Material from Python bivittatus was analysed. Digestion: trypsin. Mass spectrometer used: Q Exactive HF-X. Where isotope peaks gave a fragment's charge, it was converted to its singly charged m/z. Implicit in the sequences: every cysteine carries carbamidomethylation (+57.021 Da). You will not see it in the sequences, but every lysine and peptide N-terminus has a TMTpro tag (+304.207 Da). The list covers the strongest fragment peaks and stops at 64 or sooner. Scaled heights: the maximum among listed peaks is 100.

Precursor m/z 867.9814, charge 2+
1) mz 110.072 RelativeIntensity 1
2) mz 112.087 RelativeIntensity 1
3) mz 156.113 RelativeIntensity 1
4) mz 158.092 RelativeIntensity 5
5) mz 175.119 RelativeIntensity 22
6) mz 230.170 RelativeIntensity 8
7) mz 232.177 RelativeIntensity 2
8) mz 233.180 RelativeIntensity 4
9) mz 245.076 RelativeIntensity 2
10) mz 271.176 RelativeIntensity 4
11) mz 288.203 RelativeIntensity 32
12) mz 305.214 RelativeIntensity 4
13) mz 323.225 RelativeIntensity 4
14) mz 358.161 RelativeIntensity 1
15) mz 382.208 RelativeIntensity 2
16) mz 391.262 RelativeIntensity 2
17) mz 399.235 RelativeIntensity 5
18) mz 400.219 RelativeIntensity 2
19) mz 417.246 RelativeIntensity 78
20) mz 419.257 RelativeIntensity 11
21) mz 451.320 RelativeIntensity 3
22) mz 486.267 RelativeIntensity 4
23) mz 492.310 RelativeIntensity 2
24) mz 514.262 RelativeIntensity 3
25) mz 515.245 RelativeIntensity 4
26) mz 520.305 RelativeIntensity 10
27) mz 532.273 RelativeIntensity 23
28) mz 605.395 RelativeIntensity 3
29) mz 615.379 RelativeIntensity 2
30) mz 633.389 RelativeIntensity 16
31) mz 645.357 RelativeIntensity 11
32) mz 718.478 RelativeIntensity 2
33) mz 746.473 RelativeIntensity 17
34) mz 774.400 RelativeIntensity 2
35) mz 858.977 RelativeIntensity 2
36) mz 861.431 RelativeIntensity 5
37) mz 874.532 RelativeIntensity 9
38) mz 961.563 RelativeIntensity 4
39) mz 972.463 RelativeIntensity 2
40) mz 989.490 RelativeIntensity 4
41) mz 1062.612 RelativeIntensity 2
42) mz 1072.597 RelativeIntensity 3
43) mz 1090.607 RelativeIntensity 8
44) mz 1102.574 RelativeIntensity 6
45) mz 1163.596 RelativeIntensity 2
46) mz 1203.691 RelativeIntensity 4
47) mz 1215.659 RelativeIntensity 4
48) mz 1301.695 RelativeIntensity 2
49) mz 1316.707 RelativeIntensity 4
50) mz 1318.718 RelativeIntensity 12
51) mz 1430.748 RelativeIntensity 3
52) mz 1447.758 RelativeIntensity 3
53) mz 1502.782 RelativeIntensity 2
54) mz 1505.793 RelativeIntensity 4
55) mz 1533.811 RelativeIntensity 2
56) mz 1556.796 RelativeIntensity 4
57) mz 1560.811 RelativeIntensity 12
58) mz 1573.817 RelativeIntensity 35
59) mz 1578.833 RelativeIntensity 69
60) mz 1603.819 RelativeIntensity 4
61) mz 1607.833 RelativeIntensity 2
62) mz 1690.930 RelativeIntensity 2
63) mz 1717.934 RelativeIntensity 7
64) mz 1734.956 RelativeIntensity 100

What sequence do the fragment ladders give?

The neutral mass calculated from the precursor m/z 867.9814 and charge 2+ is 1733.948 Da.

With water plus a proton (19.018) as the starting point, the y ladder from the C-terminus reads:
y1 175.119: +156.101 = R
y2 288.203: +113.084 = L/I
y3 417.246: +129.043 = E
y4 532.273: +115.027 = D
y5 645.357: +113.084 = L/I
y6 774.400: +129.043 = E
y7 861.431: +87.031 = S
y8 989.490: +128.059 = Q
y9 1102.574: +113.084 = L/I
y10 1215.659: +113.085 = L/I
y11 1316.707: +101.048 = T
Gap from the last y ion to MH+: 418.25 = N with the terminal +304.21

b-ion series, N-terminus onward, starting at 1.007 (a proton):
b1 419.257: +418.250 = N with the terminal +304.21
b2 520.305: +101.048 = T
b3 633.389: +113.084 = L/I
b4 746.473: +113.084 = L/I
b5 874.532: +128.059 = Q
b6 961.563: +87.031 = S
b7 1090.607: +129.044 = E
b8 1203.691: +113.084 = L/I
b9 1318.718: +115.027 = D
b10 1447.758: +129.040 = E
From the final b ion to the full peptide (MH+, water subtracted): 269.19 = perhaps L/I + R (order unknown)

The matched sequence, NTLLQSELDELR, has a theoretical mass of 1733.948 Da. The masses do not tell L from I, so that choice is not read from the ladders.

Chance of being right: 99%
Assignments:
- precursor, 1734.956
- y_3, 417.246
- y_2, 288.203
- y_4, 532.273
- y_1, 175.119
- b_4, 746.473
- b_3, 633.389
- b_9, 1318.718
- b_1, 419.257
- y_5, 645.357
- b_2, 520.305
- b_5, 874.532
- b_7, 1090.607
- y_9, 1102.574
- y_3-18, 399.235
- y_7, 861.431
- y_1-17, 158.092
- y_2-17, 271.176
- whole tag, 305.214
- b_8, 1203.691
- y_4-17, 515.245
- y_10, 1215.659
- b_6, 961.563
- y_8, 989.490
- y_11, 1316.707
- a_3, 605.395
- y_4-18, 514.262
- b_10, 1447.758
- b_7-18, 1072.597
- precursor-18(2+), 858.977
- a_2, 492.310
- y_6, 774.400
- y_3-17, 400.219
- int(DE), 245.076
- a_1, 391.262
- y_8-17, 972.463
- a_4, 718.478
- b_3-18, 615.379
- b_9-17, 1301.695
- a_7, 1062.612
- Imm-R-17, 112.087
- int(ELD), 358.161